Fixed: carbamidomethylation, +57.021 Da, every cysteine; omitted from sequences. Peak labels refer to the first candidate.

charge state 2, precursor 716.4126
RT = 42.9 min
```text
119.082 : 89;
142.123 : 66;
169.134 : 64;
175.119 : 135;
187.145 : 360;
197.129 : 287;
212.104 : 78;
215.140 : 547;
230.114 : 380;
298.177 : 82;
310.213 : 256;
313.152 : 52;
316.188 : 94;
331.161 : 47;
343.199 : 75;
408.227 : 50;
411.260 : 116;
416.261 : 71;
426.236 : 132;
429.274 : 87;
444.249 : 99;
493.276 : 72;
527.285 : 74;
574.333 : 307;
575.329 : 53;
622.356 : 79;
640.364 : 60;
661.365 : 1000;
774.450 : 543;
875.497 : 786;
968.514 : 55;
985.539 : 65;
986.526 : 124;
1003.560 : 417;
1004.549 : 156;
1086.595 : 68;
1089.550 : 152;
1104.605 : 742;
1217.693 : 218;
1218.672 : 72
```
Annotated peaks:
175.119 y1
416.261 y4
574.333 y6
661.365 y7
774.450 y8
875.497 y9
1003.560 y10
1104.605 y11
1217.693 y12
215.140 b2
429.274 b4
985.539 y10-H2O
986.526 y10-NH3
493.276 y10-H2O(2+)
1086.595 y11-H2O
197.129 b2-H2O
310.213 b3-H2O
411.260 b4-H2O
640.364 b6-H2O
187.145 a2
212.104 int(TQ-H2O)
230.114 int(TQ)
298.177 int(TIT-H2O)
313.152 int(TQT-H2O)
316.188 int(TIT)
331.161 int(TQT)
343.199 int(ITQ)
444.249 int(TITQ)
Match: ITITQTISGTGALR
How sure: very strong, 99%
Calculated mass: 1430.8093 Da
Error: +0.9 ppm
Explained intensity: 87%
From protein: Aspartate aminotransferase (FUG_LOCUS296850, A0A4U9FAG3)
Location: 118-131
Observed mass: 1430.811 Da

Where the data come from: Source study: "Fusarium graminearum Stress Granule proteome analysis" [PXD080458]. Biological source: Fusarium graminearum. Experimental condition: extract: stress granule-enriched fraction. Enzyme used for proteolysis: trypsin. Mass spectrometer used: Q Exactive.